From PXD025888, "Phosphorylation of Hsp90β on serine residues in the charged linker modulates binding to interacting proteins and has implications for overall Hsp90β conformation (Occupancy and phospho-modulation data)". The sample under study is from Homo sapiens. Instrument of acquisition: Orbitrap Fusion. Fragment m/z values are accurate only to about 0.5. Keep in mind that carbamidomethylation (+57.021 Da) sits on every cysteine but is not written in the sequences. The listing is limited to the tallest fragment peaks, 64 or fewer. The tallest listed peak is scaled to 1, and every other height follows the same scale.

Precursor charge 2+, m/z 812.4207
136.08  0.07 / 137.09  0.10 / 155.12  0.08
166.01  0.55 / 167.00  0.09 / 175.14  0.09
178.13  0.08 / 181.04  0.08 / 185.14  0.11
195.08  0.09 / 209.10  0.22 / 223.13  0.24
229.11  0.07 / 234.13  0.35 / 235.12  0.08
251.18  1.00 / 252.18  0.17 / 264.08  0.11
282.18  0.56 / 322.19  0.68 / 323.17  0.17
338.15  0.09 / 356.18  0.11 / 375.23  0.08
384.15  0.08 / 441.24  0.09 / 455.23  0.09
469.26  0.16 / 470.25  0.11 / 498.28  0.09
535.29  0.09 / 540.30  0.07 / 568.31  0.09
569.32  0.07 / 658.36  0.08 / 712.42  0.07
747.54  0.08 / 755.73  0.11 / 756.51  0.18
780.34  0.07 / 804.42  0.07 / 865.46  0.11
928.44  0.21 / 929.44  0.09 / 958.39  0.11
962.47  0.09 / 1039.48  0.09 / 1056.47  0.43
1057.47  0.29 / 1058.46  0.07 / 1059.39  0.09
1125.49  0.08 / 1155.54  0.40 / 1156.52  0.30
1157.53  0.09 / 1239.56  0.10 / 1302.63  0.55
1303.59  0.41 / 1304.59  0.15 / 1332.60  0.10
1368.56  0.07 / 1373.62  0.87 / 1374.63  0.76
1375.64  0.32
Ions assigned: y1 (185.14); a2 (223.13); b2 (251.18); y2-H2O (264.08); y2 (282.18); b3 (322.19); a4 (441.24); b4 (469.26); y4 (498.28); a5 (540.30); b5 (568.31); y6 (712.42); y8 (928.44); y8+i (929.44); y9-NH3 (1039.48); y9 (1056.47); y9+i (1057.47); y10 (1155.54); y10+i (1156.52); y11 (1302.63); y11+i (1303.59); y12 (1373.62); y12+i (1374.63)
Hits: {"IHAFVQDTTLSEPR(+10)": 0.99}
PTMs: a heavy SILAC label on R14; Formula: C65[13C]6H112N16[15N]4O23; Monoisotopic mass: 1622.8292 Da; Explained intensity: 61%; Backbone bonds with an ion: 9 of 13; Protein match: Cap-specific mRNA (nucleoside-2'-O-)-methyltransferase 1 (CMTR1, Q8N1G2); Residues: 514-527; Measured neutral mass: 1622.827 Da